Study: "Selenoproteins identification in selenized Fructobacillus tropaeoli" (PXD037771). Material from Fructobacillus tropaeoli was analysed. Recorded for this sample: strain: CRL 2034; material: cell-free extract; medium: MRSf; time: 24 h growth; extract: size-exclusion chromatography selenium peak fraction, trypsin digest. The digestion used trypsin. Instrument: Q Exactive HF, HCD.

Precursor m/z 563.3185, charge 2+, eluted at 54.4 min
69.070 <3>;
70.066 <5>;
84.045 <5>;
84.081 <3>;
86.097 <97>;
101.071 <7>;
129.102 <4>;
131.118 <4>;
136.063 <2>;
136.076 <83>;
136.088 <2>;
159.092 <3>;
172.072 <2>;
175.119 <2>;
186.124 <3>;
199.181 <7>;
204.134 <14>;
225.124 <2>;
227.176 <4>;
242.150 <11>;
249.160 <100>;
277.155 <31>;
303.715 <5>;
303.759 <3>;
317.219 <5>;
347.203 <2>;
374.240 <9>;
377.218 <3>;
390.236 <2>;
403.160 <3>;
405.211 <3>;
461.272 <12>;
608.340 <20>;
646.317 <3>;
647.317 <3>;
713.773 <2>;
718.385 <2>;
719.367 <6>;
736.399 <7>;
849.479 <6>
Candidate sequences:
1. YIIQFSGLGK 99%
Chemical formula: C54H84N12O14
Mass error: -0.5 ppm
Matched intensity: 90%
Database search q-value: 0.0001
Order not fixed by the main ion series: Y1-I2, G9-K10
Annotated peaks: 84.05 Q-NH3 immonium, 84.08 K-NH3 immonium, 86.10 L/I immonium, 101.07 Q immonium, 129.10 y1-H2O, 136.08 Y immonium, 186.12 y2-H2O, 199.18 internal II-CO, 204.13 y2, 227.18 internal II, 242.15 internal IQ, 249.16 a2, 277.16 b2, 317.22 y3, 374.24 y4, 390.24 b3, 405.21 internal FSGL, 461.27 y5, 608.34 y6, 718.39 y7-H2O, 719.37 y7-NH3, 736.40 y7, 849.48 y8